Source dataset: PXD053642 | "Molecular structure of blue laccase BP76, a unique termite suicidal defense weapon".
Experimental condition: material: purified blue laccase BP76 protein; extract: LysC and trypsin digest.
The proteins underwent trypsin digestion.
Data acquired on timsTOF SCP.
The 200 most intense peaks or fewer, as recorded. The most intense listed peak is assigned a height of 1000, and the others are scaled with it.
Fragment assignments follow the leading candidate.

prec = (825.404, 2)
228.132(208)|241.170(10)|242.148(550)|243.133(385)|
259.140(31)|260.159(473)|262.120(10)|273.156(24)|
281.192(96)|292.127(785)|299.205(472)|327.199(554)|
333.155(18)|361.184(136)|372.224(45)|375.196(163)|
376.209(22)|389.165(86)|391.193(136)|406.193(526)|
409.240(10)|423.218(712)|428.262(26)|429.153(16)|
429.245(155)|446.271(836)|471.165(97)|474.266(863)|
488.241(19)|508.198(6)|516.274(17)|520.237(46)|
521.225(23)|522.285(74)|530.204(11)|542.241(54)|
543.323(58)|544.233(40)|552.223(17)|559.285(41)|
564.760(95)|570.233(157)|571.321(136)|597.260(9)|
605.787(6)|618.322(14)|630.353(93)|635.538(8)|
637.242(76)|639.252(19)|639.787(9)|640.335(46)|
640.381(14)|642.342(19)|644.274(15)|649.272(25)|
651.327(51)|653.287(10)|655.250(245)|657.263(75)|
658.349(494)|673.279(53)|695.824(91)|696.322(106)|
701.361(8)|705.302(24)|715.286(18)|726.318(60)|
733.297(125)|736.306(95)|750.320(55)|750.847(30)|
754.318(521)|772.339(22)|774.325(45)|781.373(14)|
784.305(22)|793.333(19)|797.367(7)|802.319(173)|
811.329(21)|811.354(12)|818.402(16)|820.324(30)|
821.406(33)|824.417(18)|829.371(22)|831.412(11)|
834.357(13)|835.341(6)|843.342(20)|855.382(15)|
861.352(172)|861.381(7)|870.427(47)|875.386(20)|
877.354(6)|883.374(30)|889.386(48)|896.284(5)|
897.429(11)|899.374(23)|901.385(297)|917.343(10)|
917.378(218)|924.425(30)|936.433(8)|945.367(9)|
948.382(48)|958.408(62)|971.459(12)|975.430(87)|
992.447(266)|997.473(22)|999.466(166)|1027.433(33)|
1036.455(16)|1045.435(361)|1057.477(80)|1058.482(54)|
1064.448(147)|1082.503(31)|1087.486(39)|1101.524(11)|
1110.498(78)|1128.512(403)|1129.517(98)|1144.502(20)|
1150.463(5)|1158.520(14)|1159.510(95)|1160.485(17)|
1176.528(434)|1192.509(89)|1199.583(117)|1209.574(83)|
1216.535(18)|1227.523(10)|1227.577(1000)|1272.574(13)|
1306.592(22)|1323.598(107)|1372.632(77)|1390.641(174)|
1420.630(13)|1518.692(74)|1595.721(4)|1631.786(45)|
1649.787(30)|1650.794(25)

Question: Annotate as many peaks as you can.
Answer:
| m/z | ion |
|---|---|
| 260.159 | y2 |
| 423.218 | y3 |
| 522.285 | y4 |
| 651.327 | y5 |
| 992.447 | y8 |
| 1176.528 | y10 |
| 1323.598 | y11 |
| 228.132 | b3 |
| 327.199 | b4 |
| 474.266 | b5 |
| 571.321 | b6 |
| 658.349 | b7 |
| 870.427 | b9 |
| 999.466 | b10 |
| 1128.512 | b11 |
| 1227.577 | b12 |
| 1390.641 | b13 |
| 1518.692 | b14 |
| 242.148 | y2-H2O |
| 243.133 | y2-NH3 |
| 406.193 | y3-NH3 |
| 975.430 | y8-NH3 |
| 1158.520 | y10-H2O |
| 1159.510 | y10-NH3 |
| 640.335 | b7-H2O |
| 1110.498 | b11-H2O |
| 1209.574 | b12-H2O |
| 1372.632 | b13-H2O |
| 299.205 | a4 |
| 446.271 | a5 |
| 543.323 | a6 |
| 630.353 | a7 |
| 1199.583 | a12 |
| 1649.787 | p |
| 292.127 | int YQ |
| 391.193 | int VYQ |
| 471.165 | int PDEE |
| 520.237 | int EVYQ |
| 570.233 | int PDEEV |
| 655.250 | int PSPDEE |
| 733.297 | int PDEEVY |
| 1129.517 | b11 isotope |
| 1650.794 | p isotope |

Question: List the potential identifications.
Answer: GLGVFPSPDEEVYQL
Chance of being right: 0.90

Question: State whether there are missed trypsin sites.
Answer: No missed sites.

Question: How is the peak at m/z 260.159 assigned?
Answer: The signal at m/z 260.159 corresponds to y2, namely the last 2 residues (QL), charge 1+.